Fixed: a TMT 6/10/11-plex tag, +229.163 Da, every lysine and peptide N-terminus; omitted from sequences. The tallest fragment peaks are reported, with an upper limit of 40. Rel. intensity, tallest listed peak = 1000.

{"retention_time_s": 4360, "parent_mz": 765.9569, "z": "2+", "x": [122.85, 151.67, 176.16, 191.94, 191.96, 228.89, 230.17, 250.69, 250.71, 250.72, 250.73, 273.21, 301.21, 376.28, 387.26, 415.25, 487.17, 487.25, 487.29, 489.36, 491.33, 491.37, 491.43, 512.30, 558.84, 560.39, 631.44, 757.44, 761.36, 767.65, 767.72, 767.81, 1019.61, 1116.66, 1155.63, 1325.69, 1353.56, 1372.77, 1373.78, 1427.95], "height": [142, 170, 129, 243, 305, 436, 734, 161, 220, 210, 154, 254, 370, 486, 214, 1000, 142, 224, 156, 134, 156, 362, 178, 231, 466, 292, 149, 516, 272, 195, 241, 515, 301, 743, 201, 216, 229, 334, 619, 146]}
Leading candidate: ANPPYQAAIK [99%]
Chemical formula: C65[13C]8H117N15[15N]2O18
Precursor error: +1.4 ppm
Cleavages seen: 7 of 9
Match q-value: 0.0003
Measured neutral mass: 1529.899 Da
Residues whose order the peaks leave open: P4-Q6
Annotated peaks: whole tag (230.17), a1 (273.21), b1 (301.21), y1 (376.28), a2 (387.26), b2 (415.25), y2 (489.36), b3 (512.30), y8^2 (558.84), y3 (560.39), y4 (631.44), precursor-NH3^2 (757.44), y7 (1019.61), y8 (1116.66), b9 (1155.63)

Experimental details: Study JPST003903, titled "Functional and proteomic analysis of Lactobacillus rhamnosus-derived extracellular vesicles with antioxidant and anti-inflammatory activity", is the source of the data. Sampled organism(s): Lacticaseibacillus rhamnosus. Recorded for this sample: strain: BS-Pro-8 (KCTC 15876BP); material: bacterial vesicles (extracellular vesicles and cell-derived vesicles, pooled); method: TMT 6-plex, nano-LC C18, Orbitrap Exploris 480; tmt channels: extracellular vesicles and cell-derived vesicles. The protease here was trypsin. Fragmentation used: HCD.